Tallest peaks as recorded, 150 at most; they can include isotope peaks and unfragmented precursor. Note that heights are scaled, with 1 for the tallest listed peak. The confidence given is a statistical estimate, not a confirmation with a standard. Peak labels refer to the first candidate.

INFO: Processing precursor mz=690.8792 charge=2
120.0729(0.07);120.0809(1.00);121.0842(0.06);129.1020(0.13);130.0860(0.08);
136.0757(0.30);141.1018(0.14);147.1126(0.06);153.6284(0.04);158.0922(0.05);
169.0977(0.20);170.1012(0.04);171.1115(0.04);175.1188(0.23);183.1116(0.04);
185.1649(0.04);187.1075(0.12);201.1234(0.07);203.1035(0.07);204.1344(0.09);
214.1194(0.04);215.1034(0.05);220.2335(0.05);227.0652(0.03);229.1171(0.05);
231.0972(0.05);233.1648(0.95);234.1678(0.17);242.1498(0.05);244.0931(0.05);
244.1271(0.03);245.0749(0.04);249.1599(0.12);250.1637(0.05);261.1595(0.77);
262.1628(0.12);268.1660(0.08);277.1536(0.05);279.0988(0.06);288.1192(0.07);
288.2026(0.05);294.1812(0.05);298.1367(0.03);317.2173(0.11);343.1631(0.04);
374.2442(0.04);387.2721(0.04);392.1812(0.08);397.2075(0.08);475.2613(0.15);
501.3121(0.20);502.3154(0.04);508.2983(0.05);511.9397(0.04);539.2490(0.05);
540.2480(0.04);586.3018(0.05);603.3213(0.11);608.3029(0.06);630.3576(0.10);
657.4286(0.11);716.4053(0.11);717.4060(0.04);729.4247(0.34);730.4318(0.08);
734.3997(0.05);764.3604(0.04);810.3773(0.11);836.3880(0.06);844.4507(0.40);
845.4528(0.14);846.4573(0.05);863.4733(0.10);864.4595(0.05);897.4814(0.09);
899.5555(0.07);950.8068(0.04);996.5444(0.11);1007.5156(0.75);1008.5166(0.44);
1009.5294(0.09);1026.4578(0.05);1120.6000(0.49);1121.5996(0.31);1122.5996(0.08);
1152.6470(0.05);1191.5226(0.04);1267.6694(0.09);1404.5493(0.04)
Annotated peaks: y1 +R 175.1188, y2 +I 288.2026, y3 +V 387.2721, y4 +N 501.3121, y5 +E 630.3576, y6 +V 729.4247, y7 +N[+0.9840] 844.4507, y8 +Y 1007.5156, y9 +I 1120.6000, y10 +F 1267.6694, b2 +IF 261.1595, b3 +I 374.2442, y1-17 158.0922, a2 233.1648, int N[+0.9840]V-28 187.1075, int VE-28 201.1234, int NV 214.1194, int N[+0.9840]V 215.1034, int VE 229.1171, int EN 244.0931, int IY-28 249.1599, int IY 277.1536, int YN[+0.9840] 279.0988, int VEN 343.1631, int IYN[+0.9840] 392.1812, int FIYN[+0.9840] 539.2490, F immonium 120.0809, Y immonium 136.0757, F immonium 13C 121.0842, a2 13C 234.1678, int IY-28 13C 250.1637, b2 13C 262.1628, y4 13C 502.3154, y6 13C 730.4318, y7 13C 845.4528, y7 13C2 846.4573, y8 13C 1008.5166, y9 13C 1121.5996, y9 13C2 1122.5996
Plausible peptides:
* IFIYN[+0.9840]VENVIR | 99%
PTMs: deamidation on N5
Molecular formula: C65H101N15O18
Calculated monoisotopic mass: 1379.7449 Da
Mass error: -0.8 ppm
Backbone bonds with an ion: 10 of 10
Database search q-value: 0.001
Residues whose order the peaks leave open: none

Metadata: A chain-elongating enrichment culture dominated by Clostridium kluyveri was grown in batch bioreactors with ethanol as the only substrate (or with added acetate or butyrate) to test whether the catabolic stoichiometry shifts, for example to direct ethanol-to-hexanoate conversion. Whole-cell shotgun proteomics compared biomass from the inoculum with samples taken at the start of later metabolic phases of the ethanol-only batch, each injected in technical replicate. The sample: organism: Clostridium kluyveri-dominated enrichment culture; material: cell pellet; medium: mineral medium. Cleaved with trypsin. Spectra were acquired by HCD fragmentation; the instrument was Q Exactive.